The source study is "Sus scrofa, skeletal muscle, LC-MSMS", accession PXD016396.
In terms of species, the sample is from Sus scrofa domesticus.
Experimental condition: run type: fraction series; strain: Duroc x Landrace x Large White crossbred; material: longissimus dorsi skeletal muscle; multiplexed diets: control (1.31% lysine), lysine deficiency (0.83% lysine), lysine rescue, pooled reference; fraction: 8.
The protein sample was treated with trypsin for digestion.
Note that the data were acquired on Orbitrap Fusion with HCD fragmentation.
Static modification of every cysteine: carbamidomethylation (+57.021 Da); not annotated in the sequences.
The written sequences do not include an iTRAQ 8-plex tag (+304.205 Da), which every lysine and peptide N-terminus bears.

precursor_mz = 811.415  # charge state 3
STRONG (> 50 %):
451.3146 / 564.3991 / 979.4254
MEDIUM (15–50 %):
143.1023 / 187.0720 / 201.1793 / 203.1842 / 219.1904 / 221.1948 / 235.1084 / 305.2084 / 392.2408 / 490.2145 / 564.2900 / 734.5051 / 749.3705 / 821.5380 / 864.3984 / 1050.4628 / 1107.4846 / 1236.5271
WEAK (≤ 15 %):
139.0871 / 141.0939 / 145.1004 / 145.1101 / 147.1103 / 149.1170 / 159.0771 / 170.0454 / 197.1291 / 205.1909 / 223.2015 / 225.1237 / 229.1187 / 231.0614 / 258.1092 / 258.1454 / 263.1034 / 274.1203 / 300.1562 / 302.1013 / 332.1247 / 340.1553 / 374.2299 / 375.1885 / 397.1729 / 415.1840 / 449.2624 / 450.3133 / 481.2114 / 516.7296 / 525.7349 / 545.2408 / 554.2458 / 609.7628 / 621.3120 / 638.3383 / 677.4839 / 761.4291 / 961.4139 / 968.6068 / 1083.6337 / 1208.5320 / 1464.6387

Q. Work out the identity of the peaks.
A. int(DA-CO) 159.08, int(DA) 187.07, int(LD) 229.12, int(DD) 231.06, int(FS) 235.11, int(AGE) 258.11, int(SGL) 258.15, int(DF) 263.10, int(GEL) 300.16, b1 392.24, int(GELD) 415.18, b2 449.26, y1 451.31, b3 564.29, y2 564.40, b4 621.31, y3 677.48, y4 734.51, b5 749.37, y5 821.54, b6 864.40, b7-H2O 961.41, y6 968.61, b7 979.43, b8 1050.46, y7 1083.63, b9 1107.48, a10 1208.53, b10 1236.53, b12 1464.64

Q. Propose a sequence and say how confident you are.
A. SGDGQDDAGELDFSGLLK, probability 99%

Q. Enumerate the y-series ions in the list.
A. y1, y2, y3, y4, y5, y6 and y7.

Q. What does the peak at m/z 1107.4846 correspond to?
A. The signal at m/z 1107.4846 is annotated b9: the first 9 residues (SGDGQDDAG), charge 1+.

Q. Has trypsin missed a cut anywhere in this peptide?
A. Missed sites: 0.